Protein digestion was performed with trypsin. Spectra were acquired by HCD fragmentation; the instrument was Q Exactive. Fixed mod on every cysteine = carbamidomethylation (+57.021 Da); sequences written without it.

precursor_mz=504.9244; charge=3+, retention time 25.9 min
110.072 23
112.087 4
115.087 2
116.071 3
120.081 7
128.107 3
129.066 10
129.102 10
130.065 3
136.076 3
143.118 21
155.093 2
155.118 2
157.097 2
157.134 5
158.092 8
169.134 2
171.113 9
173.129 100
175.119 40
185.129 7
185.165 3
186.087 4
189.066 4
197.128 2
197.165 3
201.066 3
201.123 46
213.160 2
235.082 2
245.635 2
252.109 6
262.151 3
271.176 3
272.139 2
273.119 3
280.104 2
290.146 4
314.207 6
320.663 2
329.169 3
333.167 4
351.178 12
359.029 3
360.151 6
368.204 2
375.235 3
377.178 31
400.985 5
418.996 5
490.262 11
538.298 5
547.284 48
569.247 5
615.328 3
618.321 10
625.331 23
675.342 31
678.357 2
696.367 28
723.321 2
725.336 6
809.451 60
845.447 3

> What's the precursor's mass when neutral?
1511.751 Da, where the mass equals 3 times (m/z − 1.00728).

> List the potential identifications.
1. VNHW(+31.99)VGLGAGLSDR | 90%

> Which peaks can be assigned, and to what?
110.072 imm. H; 112.087 imm. R-NH3; 158.092 y1-NH3; 175.119 y1; 186.087 int(GAG); 245.635 y4++; 273.119 y2-NH3; 290.146 y2; 329.169 y7-H2O++; 333.167 b3-H2O; 351.178 b3; 360.151 y3-NH3; 377.178 y3; 490.262 y4; 547.284 y5; 569.247 b4; 618.321 y6; 675.342 y7; 725.336 b6; 845.447 y9

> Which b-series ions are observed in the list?
b3, b4 and b6.

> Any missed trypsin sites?
None.